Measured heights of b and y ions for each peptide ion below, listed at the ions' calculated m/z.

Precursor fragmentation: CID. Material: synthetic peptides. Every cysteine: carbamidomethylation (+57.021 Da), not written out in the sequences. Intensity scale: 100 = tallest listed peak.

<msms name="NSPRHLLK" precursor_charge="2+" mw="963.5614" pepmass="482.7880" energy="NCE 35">
<masses>147.113 202.082 260.197 296.651 353.193 373.281 382.250 409.735 425.767 455.236 510.340 592.295 666.441 705.379 763.494 818.463</masses>
<heights>13 6 16 3 27 17 50 45 36 11 6 15 2 46 32 100</heights>
<assignment>"y1" "b2" "y2" "b5^2" "b6^2" "y3" "y6^2" "b7^2" "y7^2" "b4" "y4" "b5" "y5" "b6" "y6" "b7"</assignment>
</msms>

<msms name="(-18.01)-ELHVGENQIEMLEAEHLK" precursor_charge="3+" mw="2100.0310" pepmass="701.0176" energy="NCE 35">
<masses>260.197 299.171 362.182 363.693 381.182 397.256 420.235 445.212 461.251 485.755 501.754 518.272 526.298 550.276 566.275 597.336 606.818 631.795 647.315 670.848 726.378 727.869 752.859 761.358 788.377 792.390 820.901 839.462 852.898 870.435 889.416 921.428 938.965 970.503 977.970 995.507 1002.500 1099.545 1131.543 1212.629 1262.583 1375.667</masses>
<heights>6 3 27 3 4 8 7 19 18 12 18 6 19 14 23 38 11 19 14 10 46 18 4 14 10 7 100 42 4 40 67 18 3 31 24 2 30 37 34 3 14 1</heights>
<assignment>"y2" "y5^2" "b3" "y6^2" "b7^2" "y3" "y7^2" "b8^2" "b4" "y8^2" "b9^2" "b5" "y4" "y9^2" "b10^2" "y5" "y10^2" "b11^2" "b6" "y11^2" "y6" "y12^2" "b13^2" "b7" "b14^2" "y13^2" "y14^2" "y7" "b15^2" "y15^2" "b8" "b16^2" "y16^2" "y8" "b17^2" "y17^2" "b9" "y9" "b10" "y10" "b11" "b12"</assignment>
</msms>

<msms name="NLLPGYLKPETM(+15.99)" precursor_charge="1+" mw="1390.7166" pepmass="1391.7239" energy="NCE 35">
<masses>493.196 621.291 658.356 734.375 771.440 897.439 899.535 954.460 996.588 1051.513 1125.630 1164.597 1226.678 1277.681</masses>
<heights>6 14 11 6 22 3 16 3 3 100 15 16 23 5</heights>
<assignment>"y4" "y5" "b6" "y6" "b7" "y7" "b8" "y8" "b9" "y9" "b10" "y10" "b11" "y11"</assignment>
</msms>

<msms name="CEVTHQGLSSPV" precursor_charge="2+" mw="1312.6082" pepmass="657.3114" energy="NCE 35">
<masses>215.139 290.081 302.171 389.149 406.671 412.717 490.197 502.287 506.729 512.775 550.245 559.309 577.296 598.772 627.255 687.367 755.314 812.336 824.426 925.420 1012.452 1024.542 1099.484 1196.536</masses>
<heights>64 7 23 16 2 5 4 2 4 6 15 14 4 40 9 5 8 6 7 58 33 10 100 2</heights>
<assignment>"y2" "b2" "y3" "b3" "b7^2" "y8^2" "b4" "y5" "b9^2" "y10^2" "b10^2" "y6" "y11^2" "b11^2" "b5" "y7" "b6" "b7" "y8" "b8" "b9" "y10" "b10" "b11"</assignment>
</msms>

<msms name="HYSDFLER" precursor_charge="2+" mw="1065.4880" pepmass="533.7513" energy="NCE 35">
<masses>175.119 301.130 340.174 388.162 417.246 503.188 564.314 650.257 679.341 763.341 766.373 892.384 929.436</masses>
<heights>4 49 5 2 2 13 27 2 9 3 100 7 49</heights>
<assignment>"y1" "b2" "y5^2" "b3" "y3" "b4" "y4" "b5" "y5" "b6" "y6" "b7" "y7"</assignment>
</msms>

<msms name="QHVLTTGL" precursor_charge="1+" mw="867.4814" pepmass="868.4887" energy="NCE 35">
<masses>266.125 290.171 365.193 391.219 478.277 504.303 579.325 603.371 680.373 737.394 740.430</masses>
<heights>10 7 49 6 35 34 65 51 97 100 8</heights>
<assignment>"b2" "y3" "b3" "y4" "b4" "y5" "b5" "y6" "b6" "b7" "y7"</assignment>
</msms>